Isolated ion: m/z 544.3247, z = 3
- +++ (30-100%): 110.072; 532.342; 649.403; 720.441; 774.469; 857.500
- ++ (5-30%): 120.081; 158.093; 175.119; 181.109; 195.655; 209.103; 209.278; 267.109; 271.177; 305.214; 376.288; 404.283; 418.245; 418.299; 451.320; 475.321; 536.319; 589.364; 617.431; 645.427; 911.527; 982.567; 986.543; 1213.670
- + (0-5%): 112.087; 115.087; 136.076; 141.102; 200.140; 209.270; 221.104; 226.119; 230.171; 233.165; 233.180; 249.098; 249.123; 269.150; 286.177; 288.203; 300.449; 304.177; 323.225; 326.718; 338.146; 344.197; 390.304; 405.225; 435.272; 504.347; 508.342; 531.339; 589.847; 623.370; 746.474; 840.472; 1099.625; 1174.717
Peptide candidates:
1. [TMTpro]-INIEHALTFLR (prob. 0.99)
Modifications: a TMTpro tag on the N-terminus; Molecular formula: C69[13C]7H124N18[15N]2O19; Monoisotopic mass: 1629.9527 Da; Backbone bonds with an ion: 10 of 10; Protein match: Nesprin-2 (SYNE2, Q8WXH0); Organism: Homo sapiens; Precursor neutral mass: 1629.952 Da; Residues whose order the peaks leave open: none
Annotation: immonium H (110.072); immonium R-NH3 (112.087); immonium F (120.081); y1-NH3 (158.093); y1 (175.119); HA-CO internal (181.109); HA internal (209.103); EH-H2O internal (249.098); TF internal (249.123); EH internal (267.109); y2-NH3 (271.177); ALT internal (286.177); y2 (288.203); tag ion (305.214); EHA internal (338.146); a1 (390.304); y10^3 (405.225); y3-NH3 (418.245); b1 (418.299); y3 (435.272); a2 (504.347); b2 (532.342); y4 (536.319); b8-H2O^2 (589.847); a3 (617.431); b3 (645.427); y5 (649.403); y6 (720.441); a4 (746.474); b4 (774.469); y7-NH3 (840.472); y7 (857.500); b5 (911.527); b6 (982.567); y8 (986.543); y9 (1099.625); y10 (1213.670)

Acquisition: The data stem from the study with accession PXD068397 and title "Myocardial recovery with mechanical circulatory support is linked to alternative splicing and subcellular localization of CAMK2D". Sample from Homo sapiens. Proteolytic enzyme: trypsin. Instrument used: Q Exactive HF-X. Fragment peaks have been charge-reduced to 1+ wherever their charge could be determined.